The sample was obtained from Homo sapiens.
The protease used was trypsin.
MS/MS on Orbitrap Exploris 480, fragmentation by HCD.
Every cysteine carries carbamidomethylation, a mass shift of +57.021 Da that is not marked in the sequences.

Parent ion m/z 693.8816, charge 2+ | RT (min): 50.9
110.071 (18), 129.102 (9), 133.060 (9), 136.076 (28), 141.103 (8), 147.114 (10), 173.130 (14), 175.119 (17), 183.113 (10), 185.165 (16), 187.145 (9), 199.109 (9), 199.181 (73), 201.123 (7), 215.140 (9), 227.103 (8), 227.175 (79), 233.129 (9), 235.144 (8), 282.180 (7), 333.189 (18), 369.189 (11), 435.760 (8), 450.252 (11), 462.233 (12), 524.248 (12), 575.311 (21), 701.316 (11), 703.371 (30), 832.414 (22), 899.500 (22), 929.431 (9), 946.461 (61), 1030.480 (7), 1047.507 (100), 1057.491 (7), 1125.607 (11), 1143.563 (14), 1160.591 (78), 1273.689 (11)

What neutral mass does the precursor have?
It comes to 1385.749 Da, via (m/z − 1.00728) × 2.

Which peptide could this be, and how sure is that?
ILLTNEQLESAR (0.99)

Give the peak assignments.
{"y1": 175.12, "LT-CO internal": 187.15, "a2": 199.18, "LT internal": 215.14, "b2": 227.18, "y3": 333.19, "y4": 462.23, "y5": 575.31, "y6": 703.37, "y7": 832.41, "y8-NH3": 929.43, "y8": 946.46, "y9-NH3": 1030.48, "y9": 1047.51, "y10-NH3": 1143.56, "y10": 1160.59, "y11": 1273.69}

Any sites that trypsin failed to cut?
None were missed.